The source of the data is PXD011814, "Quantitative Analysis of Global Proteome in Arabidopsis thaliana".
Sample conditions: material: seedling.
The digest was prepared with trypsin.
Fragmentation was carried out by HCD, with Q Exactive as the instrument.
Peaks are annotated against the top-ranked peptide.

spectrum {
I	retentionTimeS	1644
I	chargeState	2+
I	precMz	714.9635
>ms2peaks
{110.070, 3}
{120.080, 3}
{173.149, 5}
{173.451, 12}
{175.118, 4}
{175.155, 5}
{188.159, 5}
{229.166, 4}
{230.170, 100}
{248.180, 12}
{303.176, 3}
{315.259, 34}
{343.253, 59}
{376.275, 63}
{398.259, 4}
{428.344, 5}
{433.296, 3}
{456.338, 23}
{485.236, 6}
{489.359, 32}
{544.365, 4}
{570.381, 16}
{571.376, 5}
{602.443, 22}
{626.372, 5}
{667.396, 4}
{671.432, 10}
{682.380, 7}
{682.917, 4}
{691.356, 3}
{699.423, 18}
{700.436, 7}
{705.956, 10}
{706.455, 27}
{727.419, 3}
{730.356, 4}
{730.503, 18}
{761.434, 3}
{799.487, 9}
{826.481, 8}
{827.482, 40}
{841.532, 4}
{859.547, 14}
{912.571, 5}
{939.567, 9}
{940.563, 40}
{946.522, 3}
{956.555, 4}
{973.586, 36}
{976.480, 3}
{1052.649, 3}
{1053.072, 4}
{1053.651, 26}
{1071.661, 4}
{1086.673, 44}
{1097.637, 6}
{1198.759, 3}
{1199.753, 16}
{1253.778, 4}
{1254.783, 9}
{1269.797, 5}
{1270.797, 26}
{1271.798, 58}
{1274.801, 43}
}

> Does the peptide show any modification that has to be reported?
Yes, the peptide has a TMT 6/10/11-plex tag on the N-terminus and a TMT 6/10/11-plex tag on K8.

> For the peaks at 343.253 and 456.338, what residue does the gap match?
Gap: 113.085 | Match: leucine or isoleucine (L/I) | Residue mass: 113.084

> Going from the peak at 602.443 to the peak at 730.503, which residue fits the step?
For a gap of 128.060, the match is glutamine (Q), with residue mass 128.059.

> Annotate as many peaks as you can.
376.275 -> y1, 489.359 -> y2, 602.443 -> y3, 730.503 -> y4, 859.547 -> y5, 973.586 -> y6, 1086.673 -> y7, 343.253 -> b1, 456.338 -> b2, 570.381 -> b3, 699.423 -> b4, 827.482 -> b5, 940.563 -> b6, 1053.651 -> b7, 841.532 -> y5-H2O, 956.555 -> y6-NH3, 315.259 -> a1, 428.344 -> a2, 671.432 -> a4, 799.487 -> a5, 912.571 -> a6, 705.956 -> precursor-H2O^2+, 706.455 -> precursor-NH3^2+, 485.236 -> internal-INEQ, 230.170 -> cleaved tag

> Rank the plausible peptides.
[+229.1629]-IINEQLIK[+229.1629] (99%)